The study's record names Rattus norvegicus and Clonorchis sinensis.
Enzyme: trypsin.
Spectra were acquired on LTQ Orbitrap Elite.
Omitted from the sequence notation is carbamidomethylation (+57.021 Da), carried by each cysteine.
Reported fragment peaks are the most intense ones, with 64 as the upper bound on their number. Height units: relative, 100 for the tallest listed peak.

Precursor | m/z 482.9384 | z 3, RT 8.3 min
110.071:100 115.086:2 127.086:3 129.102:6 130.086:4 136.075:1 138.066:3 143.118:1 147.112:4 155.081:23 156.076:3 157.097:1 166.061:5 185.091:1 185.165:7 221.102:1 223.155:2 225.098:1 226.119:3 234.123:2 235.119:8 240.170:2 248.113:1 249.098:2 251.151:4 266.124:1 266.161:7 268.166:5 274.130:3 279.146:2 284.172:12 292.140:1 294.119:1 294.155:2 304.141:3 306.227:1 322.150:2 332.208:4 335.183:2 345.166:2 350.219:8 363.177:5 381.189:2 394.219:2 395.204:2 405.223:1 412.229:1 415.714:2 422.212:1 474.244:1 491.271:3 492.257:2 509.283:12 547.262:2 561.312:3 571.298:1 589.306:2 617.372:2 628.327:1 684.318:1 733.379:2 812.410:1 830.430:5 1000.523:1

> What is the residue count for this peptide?
It contains 13 residues.

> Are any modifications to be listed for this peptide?
No.

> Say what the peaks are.
mz,ion
110.071,Imm-H
127.086,int. PG-CO
129.102,y1-H2O
130.086,y1-NH3
147.112,y1
155.081,int. PG
157.097,int. PS-CO
185.091,int. PS
185.165,a2
223.155,int. IH-CO
225.098,int. SH
226.119,int. PQ
235.119,int. HP
251.151,int. IH
266.124,int. QH
266.161,y2-H2O
268.166,int. PGL
284.172,y2
292.140,int. HPG
304.141,int. PSH-H2O
322.150,int. PSH
332.208,b3-H2O
350.219,b3
363.177,int. HPQ
394.219,y3-H2O
395.204,y3-NH3
405.223,int. IHPG
412.229,y3
415.714,y7++
491.271,y4-H2O
492.257,y4-NH3
509.283,y4
547.262,int. PSHPQ
589.306,int. PGLPSH
617.372,b6
684.318,int. PSHPQH
733.379,y6
812.410,y7-H2O
830.430,y7
1000.523,y9

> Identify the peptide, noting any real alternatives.
VIHPGLPSHPQHK
Assignment confidence: 0.99